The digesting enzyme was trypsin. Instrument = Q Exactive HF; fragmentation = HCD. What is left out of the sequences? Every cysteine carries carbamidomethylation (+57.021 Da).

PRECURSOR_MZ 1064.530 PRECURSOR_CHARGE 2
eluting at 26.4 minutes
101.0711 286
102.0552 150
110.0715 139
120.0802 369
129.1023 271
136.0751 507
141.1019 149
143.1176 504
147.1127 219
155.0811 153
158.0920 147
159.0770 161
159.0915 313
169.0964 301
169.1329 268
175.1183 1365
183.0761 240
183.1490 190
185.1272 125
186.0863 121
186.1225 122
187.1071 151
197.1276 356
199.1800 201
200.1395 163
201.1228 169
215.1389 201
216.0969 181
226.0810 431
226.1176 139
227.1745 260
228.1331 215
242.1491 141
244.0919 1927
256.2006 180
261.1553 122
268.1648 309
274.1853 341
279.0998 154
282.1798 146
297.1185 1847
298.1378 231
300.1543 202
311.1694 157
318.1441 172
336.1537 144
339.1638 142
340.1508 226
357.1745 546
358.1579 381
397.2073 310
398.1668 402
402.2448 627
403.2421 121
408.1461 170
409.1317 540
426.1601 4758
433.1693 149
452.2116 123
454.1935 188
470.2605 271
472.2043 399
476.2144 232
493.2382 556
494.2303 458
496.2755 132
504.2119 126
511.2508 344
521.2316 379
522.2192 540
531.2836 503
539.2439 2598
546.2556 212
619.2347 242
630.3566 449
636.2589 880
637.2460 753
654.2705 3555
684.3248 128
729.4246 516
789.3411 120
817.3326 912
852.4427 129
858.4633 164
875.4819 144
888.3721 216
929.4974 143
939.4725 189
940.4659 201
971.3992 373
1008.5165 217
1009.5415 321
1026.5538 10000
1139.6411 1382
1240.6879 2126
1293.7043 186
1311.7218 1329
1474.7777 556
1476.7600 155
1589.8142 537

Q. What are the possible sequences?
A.
1) [-17.0265]-QANELDYATLPAEVVEQVR, 0.99

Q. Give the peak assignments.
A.
101.0711 Imm-Q
102.0552 Imm-E
136.0751 Imm-Y
141.1019 internal PA-CO
155.0811 a2
158.0920 y1-NH3
169.0964 internal PA
175.1183 y1
183.0761 b2
186.0863 internal AN
197.1276 internal TL-H2O
200.1395 internal QV-CO
215.1389 internal TL
216.0969 internal NE-CO
226.0810 internal NE-H2O
228.1331 internal QV
244.0919 internal NE
274.1853 y2
282.1798 internal LPA
297.1185 b3
298.1378 internal PAE
300.1543 internal AEV
318.1441 internal YAT-H2O
336.1537 internal YAT
339.1638 internal NEL-H2O
340.1508 internal ELD-H2O
357.1745 internal NEL
358.1579 internal ELD
397.2073 internal PAEV
398.1668 a4
402.2448 y3
408.1461 b4-H2O
409.1317 b4-NH3
426.1601 b4
472.2043 internal NELD
496.2755 internal PAEVV
511.2508 a5
521.2316 b5-H2O
522.2192 b5-NH3
531.2836 y4
539.2439 b5
630.3566 y5
636.2589 b6-H2O
637.2460 b6-NH3
654.2705 b6
729.4246 y6
789.3411 a7
817.3326 b7
858.4633 y7
888.3721 b8
929.4974 y8
971.3992 b9-H2O
1026.5538 y9
1139.6411 y10
1240.6879 y11
1293.7043 y12-H2O
1311.7218 y12
1474.7777 y13
1589.8142 y14

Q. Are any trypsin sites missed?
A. Zero.

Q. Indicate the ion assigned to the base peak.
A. Identity of m/z 1026.5538: y9 - the last 9 residues (PAEVVEQVR), charge 1+.